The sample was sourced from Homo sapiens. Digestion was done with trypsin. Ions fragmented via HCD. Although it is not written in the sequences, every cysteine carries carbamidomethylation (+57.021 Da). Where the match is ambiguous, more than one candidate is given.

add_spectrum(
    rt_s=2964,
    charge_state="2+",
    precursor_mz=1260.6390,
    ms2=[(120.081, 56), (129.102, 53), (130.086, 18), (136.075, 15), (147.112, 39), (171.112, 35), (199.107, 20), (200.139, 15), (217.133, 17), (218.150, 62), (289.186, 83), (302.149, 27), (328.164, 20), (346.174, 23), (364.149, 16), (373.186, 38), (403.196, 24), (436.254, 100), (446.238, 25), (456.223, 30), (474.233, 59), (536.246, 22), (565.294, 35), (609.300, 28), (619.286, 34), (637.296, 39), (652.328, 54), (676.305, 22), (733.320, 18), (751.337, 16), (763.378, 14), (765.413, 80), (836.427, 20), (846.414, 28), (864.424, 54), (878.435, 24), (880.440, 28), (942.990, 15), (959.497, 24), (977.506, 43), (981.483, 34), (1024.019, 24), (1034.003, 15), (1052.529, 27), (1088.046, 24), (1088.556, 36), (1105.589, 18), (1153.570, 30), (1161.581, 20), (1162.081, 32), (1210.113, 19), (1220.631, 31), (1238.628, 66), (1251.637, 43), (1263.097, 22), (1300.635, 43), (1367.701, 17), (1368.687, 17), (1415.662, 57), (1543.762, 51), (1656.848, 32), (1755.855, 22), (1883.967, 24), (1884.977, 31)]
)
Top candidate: TPFGAYGGLLKDFTATDLSEFAAK [99%]
Mods: none
Formula: C117H174N26O36
Calculated monoisotopic mass: 2519.2584 Da
Precursor mass error: +2.0 ppm
Matched intensity: 93%
Protein: 3-ketoacyl-CoA thiolase, mitochondrial (ACAA2, P42765)
Position in protein: 15-38
Taxon: Homo sapiens
Neutral mass: 2519.263 Da
Stretches of unproven order: none
Ion assignments:
mz,ion
436.254,y4
289.186,y3
765.413,y7
218.150,y2
474.233,b5
1415.662,y13
120.081,immonium F
864.424,b9
652.328,y6
129.102,y1-H2O
1543.762,y14
1300.635,y12
1251.637,parent-H2O 2+
977.506,b10
147.112,y1
637.296,b6
373.186,int(PFGA)
1088.556,y21 2+ iso1
171.112,a2
565.294,y5
981.483,y9
619.286,b6-H2O
1656.848,y15
1162.081,y22 2+ iso1
1884.977,y18 iso1
1220.631,b12
1153.570,y11
456.223,b5-H2O
609.300,a6
880.440,y8
846.414,b9-H2O
1052.529,y10
302.149,int(PFG)
446.238,a5
1088.046,y21 2+
1024.019,y19 2+
1883.967,y18
959.497,b10-H2O
878.435,b17 2+
403.196,b4
346.174,b3
536.246,int(PFGAY)
1755.855,b17
676.305,b7-H2O
199.107,b2
836.427,a9
1161.581,y22 2+
328.164,b3-H2O
1210.113,y23 2+
130.086,y1-NH3
733.320,b8-H2O
1367.701,b13
364.149,int(DFT)
751.337,b8
1034.003,b20-H2O 2+
200.139,y2-H2O
136.075,immonium Y
763.378,y14-H2O 2+